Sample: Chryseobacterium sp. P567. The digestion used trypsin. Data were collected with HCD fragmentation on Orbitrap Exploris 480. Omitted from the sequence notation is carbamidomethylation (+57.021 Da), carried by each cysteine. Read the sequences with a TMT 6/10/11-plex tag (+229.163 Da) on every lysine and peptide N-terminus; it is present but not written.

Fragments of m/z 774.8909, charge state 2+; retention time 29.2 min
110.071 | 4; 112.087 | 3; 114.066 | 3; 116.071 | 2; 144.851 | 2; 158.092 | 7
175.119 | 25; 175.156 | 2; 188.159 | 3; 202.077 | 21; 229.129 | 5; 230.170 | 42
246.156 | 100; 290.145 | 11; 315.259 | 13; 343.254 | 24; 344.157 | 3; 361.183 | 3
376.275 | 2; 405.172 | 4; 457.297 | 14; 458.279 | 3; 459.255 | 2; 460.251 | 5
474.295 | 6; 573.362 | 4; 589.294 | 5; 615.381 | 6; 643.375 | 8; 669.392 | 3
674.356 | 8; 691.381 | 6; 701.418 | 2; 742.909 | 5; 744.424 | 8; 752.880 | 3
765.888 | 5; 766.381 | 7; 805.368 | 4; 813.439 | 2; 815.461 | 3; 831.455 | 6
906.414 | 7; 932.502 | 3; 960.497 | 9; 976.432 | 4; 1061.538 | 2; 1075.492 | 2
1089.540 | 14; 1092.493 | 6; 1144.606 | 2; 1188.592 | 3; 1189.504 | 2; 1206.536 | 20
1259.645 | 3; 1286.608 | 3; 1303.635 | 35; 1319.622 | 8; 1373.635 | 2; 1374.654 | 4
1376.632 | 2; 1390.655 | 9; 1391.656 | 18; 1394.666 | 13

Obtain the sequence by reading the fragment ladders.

The precursor ion at m/z 774.8909 carries charge 2+, so its neutral mass is 1547.767 Da.

Series: y; read from: C-terminus; start: water plus a proton (19.018):
y1 175.119: +156.101 = R
y2 246.156: +71.037 = A
y3 361.183: +115.027 = D
y4 460.251: +99.068 = V
y5 589.294: +129.043 = E
y7 805.368: +216.074 = maybe D + T, or E + S; order not shown
y8 906.414: +101.046 = T
y9 1092.493: +186.079 = W
y10 1206.536: +114.043 = N
Beyond the last y ion, up to the whole peptide (MH+): 342.24 = L/I with the terminal +229.16

b series (read from the N-terminus; start 1.007, a proton):
b1 343.254: +342.247 = L/I with the terminal +229.16
b2 457.297: +114.043 = N
b3 643.375: +186.078 = W
b4 744.424: +101.049 = T
b5 831.455: +87.031 = S
b6 960.497: +129.042 = E
b7 1089.540: +129.043 = E
b9 1303.635: +214.095 = maybe D + V; order not shown
Step from the final b ion to the whole peptide (MH+ - H2O): 227.13 = maybe A + R, or L/I + N, or Q + V; order not shown

The peptide assignment is LNWTSEEVDAR, for which the calculated mass is 1547.778 Da. Note that the steps do not separate L from I.

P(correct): 90%
Marked peaks: y1 = 175.119 | y2 = 246.156 | y3 = 361.183 | y4 = 460.251 | y5 = 589.294 | y7 = 805.368 | y8 = 906.414 | y9 = 1092.493 | y10 = 1206.536 | b1 = 343.254 | b2 = 457.297 | b3 = 643.375 | b4 = 744.424 | b5 = 831.455 | b6 = 960.497 | b7 = 1089.540 | b9 = 1303.635 | y1-NH3 = 158.092 | y2-NH3 = 229.129 | y3-NH3 = 344.157 | y10-NH3 = 1189.504 | b5-H2O = 813.439 | b9-NH3 = 1286.608 | a1 = 315.259 | a3 = 615.381 | a6 = 932.502 | a7 = 1061.538 | prec-H2O 2+ = 765.888 | prec-NH3 2+ = 766.381 | imm. R-NH3 = 112.087 | tag ion = 230.170